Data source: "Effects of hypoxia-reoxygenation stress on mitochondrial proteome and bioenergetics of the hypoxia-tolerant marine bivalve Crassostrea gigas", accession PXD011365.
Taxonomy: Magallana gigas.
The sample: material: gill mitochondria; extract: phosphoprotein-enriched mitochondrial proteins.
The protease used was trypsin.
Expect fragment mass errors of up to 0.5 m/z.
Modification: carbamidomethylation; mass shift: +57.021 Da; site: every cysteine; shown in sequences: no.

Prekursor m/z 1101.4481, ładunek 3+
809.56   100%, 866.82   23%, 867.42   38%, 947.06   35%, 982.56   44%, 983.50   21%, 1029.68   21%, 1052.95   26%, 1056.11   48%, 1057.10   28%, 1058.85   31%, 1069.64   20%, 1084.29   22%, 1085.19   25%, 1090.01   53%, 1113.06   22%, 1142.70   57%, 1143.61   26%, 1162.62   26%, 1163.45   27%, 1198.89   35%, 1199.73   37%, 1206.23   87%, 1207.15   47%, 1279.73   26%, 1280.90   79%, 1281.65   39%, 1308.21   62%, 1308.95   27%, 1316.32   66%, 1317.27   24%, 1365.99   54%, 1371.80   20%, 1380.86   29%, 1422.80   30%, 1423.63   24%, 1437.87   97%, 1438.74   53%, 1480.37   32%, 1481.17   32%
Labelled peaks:
809.56: y13 2+
866.82: y14 2+
947.06: y15 2+
982.56: y16 2+
1056.11: y17 2+
1058.85: y27 3+
1113.06: y18 2+
1162.62: y9 or y19 2+
1206.23: y20 2+
1279.73: y21 2+
1308.21: y22 2+
1365.99: y23 2+
1422.80: y24 2+
1480.37: y25 2+
Top hit: GASQDNDGFSVNFACDPDNENCAFHFNPR
How sure: 90%
Chemical formula: C138H192N42O50S2
Matched intensity: 39%
Bonds covered: 13 of 28
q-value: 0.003
Order not fixed by the main ion series: G1-A2, S3-Q4, S10-V11, P17-R29